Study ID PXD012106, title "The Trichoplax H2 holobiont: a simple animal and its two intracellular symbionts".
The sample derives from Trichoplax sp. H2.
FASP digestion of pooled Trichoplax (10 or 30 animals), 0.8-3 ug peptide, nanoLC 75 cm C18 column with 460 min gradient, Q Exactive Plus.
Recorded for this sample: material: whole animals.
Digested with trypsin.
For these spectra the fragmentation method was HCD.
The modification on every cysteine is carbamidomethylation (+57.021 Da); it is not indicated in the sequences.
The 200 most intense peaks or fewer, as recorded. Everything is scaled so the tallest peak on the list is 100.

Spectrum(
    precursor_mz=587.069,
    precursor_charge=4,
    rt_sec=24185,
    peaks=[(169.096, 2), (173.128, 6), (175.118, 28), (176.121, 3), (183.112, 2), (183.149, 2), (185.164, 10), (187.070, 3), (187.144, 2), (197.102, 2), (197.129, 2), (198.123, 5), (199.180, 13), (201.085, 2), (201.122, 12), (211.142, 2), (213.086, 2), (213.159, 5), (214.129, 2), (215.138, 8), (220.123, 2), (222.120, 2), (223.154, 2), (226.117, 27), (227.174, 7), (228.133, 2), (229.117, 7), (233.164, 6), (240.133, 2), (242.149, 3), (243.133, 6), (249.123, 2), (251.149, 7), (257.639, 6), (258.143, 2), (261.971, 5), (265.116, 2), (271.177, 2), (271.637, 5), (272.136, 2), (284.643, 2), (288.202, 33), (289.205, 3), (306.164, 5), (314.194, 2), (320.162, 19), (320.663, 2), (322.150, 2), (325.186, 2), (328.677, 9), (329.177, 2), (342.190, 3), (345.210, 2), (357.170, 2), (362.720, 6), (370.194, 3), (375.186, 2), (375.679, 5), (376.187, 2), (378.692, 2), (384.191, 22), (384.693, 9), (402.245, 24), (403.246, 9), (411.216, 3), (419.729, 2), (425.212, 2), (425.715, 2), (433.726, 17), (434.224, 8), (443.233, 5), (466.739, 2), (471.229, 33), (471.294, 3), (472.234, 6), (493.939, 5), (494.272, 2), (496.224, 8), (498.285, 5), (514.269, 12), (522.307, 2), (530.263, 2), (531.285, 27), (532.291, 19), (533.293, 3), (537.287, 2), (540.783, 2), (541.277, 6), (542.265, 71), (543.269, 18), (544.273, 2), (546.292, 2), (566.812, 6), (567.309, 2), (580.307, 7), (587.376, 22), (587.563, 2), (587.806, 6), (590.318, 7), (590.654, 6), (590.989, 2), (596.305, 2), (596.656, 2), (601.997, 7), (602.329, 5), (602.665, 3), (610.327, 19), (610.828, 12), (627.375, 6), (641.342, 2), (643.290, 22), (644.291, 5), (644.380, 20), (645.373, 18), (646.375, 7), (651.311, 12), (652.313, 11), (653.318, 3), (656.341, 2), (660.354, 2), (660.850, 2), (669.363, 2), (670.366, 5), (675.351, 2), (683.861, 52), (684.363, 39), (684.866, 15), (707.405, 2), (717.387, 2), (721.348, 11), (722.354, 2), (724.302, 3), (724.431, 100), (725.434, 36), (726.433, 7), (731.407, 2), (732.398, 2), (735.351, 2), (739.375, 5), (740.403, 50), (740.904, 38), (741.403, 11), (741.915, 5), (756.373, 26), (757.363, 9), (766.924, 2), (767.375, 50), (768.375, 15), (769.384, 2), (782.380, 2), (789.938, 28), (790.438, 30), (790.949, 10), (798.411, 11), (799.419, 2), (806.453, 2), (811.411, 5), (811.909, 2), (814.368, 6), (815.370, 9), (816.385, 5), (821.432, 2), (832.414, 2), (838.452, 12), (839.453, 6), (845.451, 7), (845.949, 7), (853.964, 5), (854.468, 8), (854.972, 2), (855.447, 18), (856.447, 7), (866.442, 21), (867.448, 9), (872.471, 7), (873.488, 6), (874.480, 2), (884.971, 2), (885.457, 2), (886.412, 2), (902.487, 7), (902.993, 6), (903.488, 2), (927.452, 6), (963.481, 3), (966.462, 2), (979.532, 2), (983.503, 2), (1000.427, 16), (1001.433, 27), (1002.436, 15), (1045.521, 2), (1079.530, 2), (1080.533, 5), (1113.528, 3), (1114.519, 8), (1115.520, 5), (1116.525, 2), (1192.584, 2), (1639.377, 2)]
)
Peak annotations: {"175.118": "y1", "288.202": "y2", "627.375": "y5", "314.194": "y5^2+", "724.431": "y6", "362.720": "y6^2+", "498.285": "y8^2+", "566.812": "y9^2+", "610.327": "y10^2+", "683.861": "y11^2+", "740.403": "y12^2+", "493.939": "y12^3+", "789.938": "y13^2+", "853.964": "y14^2+", "902.487": "y15^2+", "601.997": "y15^3+", "214.129": "b2", "342.190": "b3", "471.229": "b4", "542.265": "b5", "271.637": "b5^2+", "320.162": "b6^2+", "767.375": "b7", "384.191": "b7^2+", "866.442": "b8", "433.726": "b8^2+", "979.532": "b9", "811.411": "b14^2+", "541.277": "b14^3+", "271.177": "y2-NH3", "707.405": "y6-NH3", "675.351": "y11-NH3^2+", "845.451": "y14-NH3^2+", "197.102": "b2-NH3", "375.186": "b7-H2O^2+", "375.679": "b7-NH3^2+", "425.212": "b8-NH3^2+", "443.233": "a4", "514.269": "a5", "838.452": "a8", "169.096": "AP internal", "183.149": "PL-CO internal", "185.164": "VL-CO internal", "198.123": "PQ-CO internal", "201.085": "EA internal", "211.142": "PL internal", "213.086": "DP internal", "213.159": "VL internal", "215.138": "LE-CO internal", "226.117": "PQ internal", "228.133": "QV internal", "243.133": "LE internal", "272.136": "RD internal", "325.186": "PQV internal", "496.224": "SHRD internal", "176.121": "y1 iso1", "289.205": "y2 iso1", "320.663": "b6^2+ iso1", "384.693": "b7^2+ iso1", "425.715": "b8-NH3^2+ iso1", "434.224": "b8^2+ iso1", "472.234": "b4 iso1", "494.272": "y12^3+ iso1", "543.269": "b5 iso1", "544.273": "b5 iso2", "567.309": "y9^2+ iso1", "602.329": "y15^3+ iso1", "602.665": "y15^3+ iso2", "610.828": "y10^2+ iso1", "684.363": "y11^2+ iso1", "684.866": "y11^2+ iso2", "725.434": "y6 iso1", "726.433": "y6 iso2", "740.904": "y12^2+ iso1", "741.403": "y12^2+ iso2", "768.375": "b7 iso1", "769.384": "b7 iso2", "790.438": "y13^2+ iso1", "811.909": "b14^2+ iso1", "839.453": "a8 iso1", "845.949": "y14-NH3^2+ iso1", "854.468": "y14^2+ iso1", "854.972": "y14^2+ iso2", "867.448": "b8 iso1", "902.993": "y15^2+ iso1", "903.488": "y15^2+ iso2"}
Peptide candidates: {"GRQEAPQVLFSHRDPPLELR": "99%"}
PTMs: none; Calculated mass: 2344.2400 Da; Backbone bonds with an ion: 15 of 19; From protein: Arp2/3 complex 34 kDa subunit (TRIADDRAFT_50117, B3RQR0); Measured neutral mass: 2344.247 Da